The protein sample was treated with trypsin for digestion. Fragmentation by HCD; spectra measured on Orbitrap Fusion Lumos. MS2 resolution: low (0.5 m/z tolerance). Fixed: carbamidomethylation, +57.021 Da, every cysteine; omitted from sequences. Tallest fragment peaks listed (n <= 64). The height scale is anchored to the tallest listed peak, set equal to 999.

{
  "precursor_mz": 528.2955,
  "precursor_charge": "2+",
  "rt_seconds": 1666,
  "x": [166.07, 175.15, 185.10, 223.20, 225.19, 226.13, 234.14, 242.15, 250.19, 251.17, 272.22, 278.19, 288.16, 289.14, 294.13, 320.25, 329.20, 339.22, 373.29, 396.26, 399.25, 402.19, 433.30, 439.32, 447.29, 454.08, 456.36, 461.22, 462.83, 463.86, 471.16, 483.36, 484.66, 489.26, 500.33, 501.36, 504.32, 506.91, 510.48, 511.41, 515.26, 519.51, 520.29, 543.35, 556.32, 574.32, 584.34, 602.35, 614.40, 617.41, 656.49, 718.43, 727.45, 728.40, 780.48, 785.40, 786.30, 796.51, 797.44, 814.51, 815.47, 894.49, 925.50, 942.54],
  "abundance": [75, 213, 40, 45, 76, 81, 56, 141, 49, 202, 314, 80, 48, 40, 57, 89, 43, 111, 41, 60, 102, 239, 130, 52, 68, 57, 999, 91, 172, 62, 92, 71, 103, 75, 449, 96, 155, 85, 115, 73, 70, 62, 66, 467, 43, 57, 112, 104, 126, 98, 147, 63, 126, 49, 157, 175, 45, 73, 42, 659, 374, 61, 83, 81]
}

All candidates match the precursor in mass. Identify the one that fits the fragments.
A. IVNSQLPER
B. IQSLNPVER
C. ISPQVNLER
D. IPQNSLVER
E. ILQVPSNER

Candidate B. Tally of matched b and y ions: 2 for A, 10 for B, 2 for C, 3 for D and 4 for E.

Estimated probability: 0.99
Matched peaks:
814.51  y7+
500.33  y4+
815.47  y7+ M+1
175.15  y1+
462.83  y8-H2O++
242.15  b2+
727.45  y6+
614.40  y5+
501.36  y4+ M+1
925.50  y8-NH3+
942.54  y8+
225.19  b2-NH3+
796.51  y7-H2O+
483.36  y4-NH3+
519.51  parent-H2O++
728.40  y6+ M+1
329.20  b3+
556.32  b5+